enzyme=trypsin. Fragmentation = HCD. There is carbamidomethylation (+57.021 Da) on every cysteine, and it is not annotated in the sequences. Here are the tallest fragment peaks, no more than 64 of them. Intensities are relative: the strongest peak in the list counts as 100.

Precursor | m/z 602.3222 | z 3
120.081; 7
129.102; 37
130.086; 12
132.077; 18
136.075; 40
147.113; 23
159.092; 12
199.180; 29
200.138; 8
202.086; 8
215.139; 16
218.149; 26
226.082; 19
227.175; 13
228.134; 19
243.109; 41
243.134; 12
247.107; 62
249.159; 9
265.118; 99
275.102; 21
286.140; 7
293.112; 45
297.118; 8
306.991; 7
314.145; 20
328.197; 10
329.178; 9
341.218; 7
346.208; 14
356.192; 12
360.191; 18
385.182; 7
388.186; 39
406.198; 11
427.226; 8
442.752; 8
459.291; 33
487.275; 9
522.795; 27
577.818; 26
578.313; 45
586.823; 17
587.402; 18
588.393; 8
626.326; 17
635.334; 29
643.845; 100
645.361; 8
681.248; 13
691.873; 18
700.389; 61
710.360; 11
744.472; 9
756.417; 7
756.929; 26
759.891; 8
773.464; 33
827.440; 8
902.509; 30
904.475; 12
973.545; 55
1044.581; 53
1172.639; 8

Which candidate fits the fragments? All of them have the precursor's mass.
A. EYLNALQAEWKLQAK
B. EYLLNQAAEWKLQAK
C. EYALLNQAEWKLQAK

Option B, EYLLNQAAEWKLQAK. The b and y ions that match come to 12 for A, 17 for B and 10 for C.

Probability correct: 99%
Fragment assignments:
- 147.113: y1
- 218.149: y2
- 346.208: y3
- 459.291: y4
- 773.464: y6
- 902.509: y7
- 973.545: y8
- 487.275: y8^2
- 1044.581: y9
- 522.795: y9^2
- 1172.639: y10
- 586.823: y10^2
- 643.845: y11^2
- 700.389: y12^2
- 756.929: y13^2
- 293.112: b2
- 406.198: b3
- 129.102: y1-18
- 130.086: y1-17
- 200.138: y2-18
- 328.197: y3-18
- 329.178: y3-17
- 442.752: y7-18^2
- 577.818: y10-18^2
- 578.313: y10-17^2
- 635.334: y11-17^2
- 691.873: y12-17^2
- 275.102: b2-18
- 388.186: b3-18
- 265.118: a2
- 199.180: LL-28 internal
- 227.175: LL internal
- 228.134: LN internal
- 243.109: NQ internal
- 314.145: NQA internal
- 341.218: LLN internal
- 356.192: LNQ internal
- 385.182: NQAA internal
- 427.226: LNQA internal
- 136.075: imm(Y)
- 159.092: imm(W)